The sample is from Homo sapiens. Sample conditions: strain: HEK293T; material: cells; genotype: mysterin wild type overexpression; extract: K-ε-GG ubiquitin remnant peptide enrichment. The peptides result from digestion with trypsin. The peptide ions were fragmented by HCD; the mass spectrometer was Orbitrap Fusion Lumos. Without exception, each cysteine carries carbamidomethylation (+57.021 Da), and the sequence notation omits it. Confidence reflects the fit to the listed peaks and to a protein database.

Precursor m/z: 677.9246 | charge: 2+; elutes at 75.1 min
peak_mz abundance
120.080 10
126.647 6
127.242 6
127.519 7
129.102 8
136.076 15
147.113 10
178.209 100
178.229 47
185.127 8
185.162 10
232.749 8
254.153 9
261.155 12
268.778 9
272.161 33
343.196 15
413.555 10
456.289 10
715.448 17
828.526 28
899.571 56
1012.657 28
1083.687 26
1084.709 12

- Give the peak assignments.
  147.113 = y1; 261.155 = y2; 715.448 = y5; 828.526 = y6; 899.571 = y7; 1012.657 = y8; 1083.687 = y9; 272.161 = b3; 343.196 = b4; 456.289 = b5; 129.102 = y1-H2O; 254.153 = b3-H2O; 185.127 = int AL

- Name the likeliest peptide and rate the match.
  SALALAIK[GG]VLNK
Probability: 0.99

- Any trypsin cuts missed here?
  Zero.

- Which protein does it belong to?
  Proteasome subunit alpha type-4 (PSMA4, P25789), residues 188 to 199.

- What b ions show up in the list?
  b3, b4 and b5.

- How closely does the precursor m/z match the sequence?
  The expected m/z is 677.9245, making the error +0.2 ppm.